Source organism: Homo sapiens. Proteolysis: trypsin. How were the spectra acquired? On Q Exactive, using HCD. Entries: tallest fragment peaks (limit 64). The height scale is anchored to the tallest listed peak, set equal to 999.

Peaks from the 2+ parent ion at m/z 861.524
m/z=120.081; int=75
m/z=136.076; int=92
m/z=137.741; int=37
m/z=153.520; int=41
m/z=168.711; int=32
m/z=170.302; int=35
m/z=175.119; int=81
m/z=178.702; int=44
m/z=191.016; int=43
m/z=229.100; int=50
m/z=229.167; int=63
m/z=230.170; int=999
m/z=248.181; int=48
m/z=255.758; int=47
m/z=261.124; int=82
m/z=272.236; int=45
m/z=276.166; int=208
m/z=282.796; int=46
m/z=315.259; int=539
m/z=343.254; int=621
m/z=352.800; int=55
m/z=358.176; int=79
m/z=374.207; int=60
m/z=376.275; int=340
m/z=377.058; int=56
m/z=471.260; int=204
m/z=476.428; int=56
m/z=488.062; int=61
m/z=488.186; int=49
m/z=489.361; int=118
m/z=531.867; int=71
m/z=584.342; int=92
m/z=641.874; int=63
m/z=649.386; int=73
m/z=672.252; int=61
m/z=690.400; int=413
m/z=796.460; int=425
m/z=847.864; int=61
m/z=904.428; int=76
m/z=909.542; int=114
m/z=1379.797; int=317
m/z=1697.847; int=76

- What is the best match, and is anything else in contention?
  (tmt)-LPPYLIFC(cam)IK(tmt)
P(correct): 0.99

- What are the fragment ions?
  120.081 (immonium F), 136.076 (immonium Y), 230.170 (tag ion), 261.124 (int. PY), 315.259 (a1), 343.254 (b1), 358.176 (int. PPY), 374.207 (int. PYL), 376.275 (y1), 471.260 (int. PPYL), 489.361 (y2), 584.342 (int. PPYLI), 641.874 (y8(2+)), 649.386 (y3), 690.400 (y9(2+)), 796.460 (y4), 909.542 (y5), 1379.797 (y9)